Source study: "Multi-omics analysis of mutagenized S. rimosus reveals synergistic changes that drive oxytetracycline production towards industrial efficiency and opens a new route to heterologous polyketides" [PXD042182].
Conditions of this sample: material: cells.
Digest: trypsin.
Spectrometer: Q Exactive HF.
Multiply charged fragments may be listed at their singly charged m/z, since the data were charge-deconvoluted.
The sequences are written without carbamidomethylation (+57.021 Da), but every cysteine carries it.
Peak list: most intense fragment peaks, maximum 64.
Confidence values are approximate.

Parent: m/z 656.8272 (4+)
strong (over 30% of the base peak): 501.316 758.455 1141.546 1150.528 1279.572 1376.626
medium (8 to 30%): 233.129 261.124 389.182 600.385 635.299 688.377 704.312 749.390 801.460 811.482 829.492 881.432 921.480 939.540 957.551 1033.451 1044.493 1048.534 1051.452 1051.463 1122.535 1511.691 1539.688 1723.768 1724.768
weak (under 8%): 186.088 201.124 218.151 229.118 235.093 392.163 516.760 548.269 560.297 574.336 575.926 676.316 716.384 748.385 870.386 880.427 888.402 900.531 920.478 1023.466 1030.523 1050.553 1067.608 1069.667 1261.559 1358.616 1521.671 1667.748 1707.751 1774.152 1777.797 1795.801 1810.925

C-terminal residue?
Residue: arginine (R).

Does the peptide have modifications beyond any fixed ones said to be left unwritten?
Nope.

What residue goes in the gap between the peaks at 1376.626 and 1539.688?
The peaks are 163.062 apart, matching tyrosine (Y) with residue mass 163.063.

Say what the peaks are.
501.316 → y5
600.385 → y6 +V
758.455 → y8 +TG
829.492 → y9 +A
900.531 → y10 +A
957.551 → y11 +G
229.118 → b2 +VE
704.312 → b6
888.402 → b8 +PS
1051.463 → b9 +Y
1150.528 → b10 +V
1279.572 → b11 +E
1376.626 → b12 +P
1539.688 → b13 +Y
1667.748 → b14 +Q
1724.768 → b15 +G
1795.801 → b16 +A
811.482 → y9-H2O
939.540 → y11-H2O
870.386 → b8-H2O
1033.451 → b9-H2O
1261.559 → b11-H2O
1358.616 → b12-H2O
1521.671 → b13-H2O
1707.751 → b15-NH3
1777.797 → b16-H2O
201.124 → a2
676.316 → a6
1023.466 → a9
1122.535 → a10
1511.691 → a13
186.088 → internal-QG
233.129 → internal-PY-CO
261.124 → internal-PY
389.182 → internal-PYQ

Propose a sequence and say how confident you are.
VESHNHPSYVEPYQGAATGVGGIVR [near certain]

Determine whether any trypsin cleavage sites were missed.
No missed cleavages.

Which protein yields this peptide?
Phosphoribosylformylglycinamidine synthase subunit PurL (purL, A0ABY3Z3V4), residues 101 to 125.